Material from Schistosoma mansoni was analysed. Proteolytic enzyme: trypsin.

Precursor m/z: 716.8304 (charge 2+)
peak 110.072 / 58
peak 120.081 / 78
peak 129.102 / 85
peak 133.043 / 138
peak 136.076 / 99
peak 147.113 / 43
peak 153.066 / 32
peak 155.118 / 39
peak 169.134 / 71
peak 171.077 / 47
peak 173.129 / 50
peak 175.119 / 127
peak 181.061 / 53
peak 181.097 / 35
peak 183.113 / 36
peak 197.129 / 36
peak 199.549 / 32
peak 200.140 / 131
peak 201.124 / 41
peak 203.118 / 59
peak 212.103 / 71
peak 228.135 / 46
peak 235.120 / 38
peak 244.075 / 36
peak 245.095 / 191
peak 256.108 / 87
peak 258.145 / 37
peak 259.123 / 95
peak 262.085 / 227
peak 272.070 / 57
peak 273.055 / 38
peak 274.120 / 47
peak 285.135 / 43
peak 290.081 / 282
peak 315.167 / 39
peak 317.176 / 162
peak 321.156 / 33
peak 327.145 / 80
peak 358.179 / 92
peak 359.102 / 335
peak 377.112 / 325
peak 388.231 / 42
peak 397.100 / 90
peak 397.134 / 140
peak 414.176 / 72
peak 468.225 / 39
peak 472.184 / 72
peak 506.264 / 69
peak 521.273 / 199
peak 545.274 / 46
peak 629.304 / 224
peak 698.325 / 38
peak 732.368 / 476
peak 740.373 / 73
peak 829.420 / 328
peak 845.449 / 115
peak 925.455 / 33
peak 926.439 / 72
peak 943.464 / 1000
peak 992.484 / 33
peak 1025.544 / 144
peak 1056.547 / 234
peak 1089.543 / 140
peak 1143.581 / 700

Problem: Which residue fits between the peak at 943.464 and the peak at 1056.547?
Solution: Observed 113.083, residue mass 113.084, matched to leucine or isoleucine (L/I).

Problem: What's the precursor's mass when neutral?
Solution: Computed: 1431.646 Da. Method: (m/z − 1.00728) × 2.

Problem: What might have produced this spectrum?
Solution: C(cam)ESINISGSFYR
Match probability: 99%

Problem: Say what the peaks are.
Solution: immonium F 120.081, a(1) 133.043, immonium Y 136.076, SI-CO internal 173.129, y(1) 175.119, SI-H2O internal 183.113, IN-CO internal 200.140, SI internal 201.124, IN internal 228.135, ISG internal 258.145, a(2) 262.085, b(2)-H2O 272.070, b(2) 290.081, SIN internal 315.167, y(2)-NH3 321.156, b(3)-H2O 359.102, b(3) 377.112, y(3)-NH3 468.225, b(4)-H2O 472.184, y(5) 629.304, y(6)-H2O 698.325, y(7) 829.420, y(8)-H2O 925.455, y(8)-NH3 926.439, y(8) 943.464, y(9) 1056.547, y(10) 1143.581
Further peaks fit a co-eluting peptide: WSAPM(ox)IPNPNYK (2+), giving y(1) 147.113, b(2) 274.120, y(4) 521.273, y(6) 732.368, y(7) 845.449, y(8) 992.484, y(9) 1089.543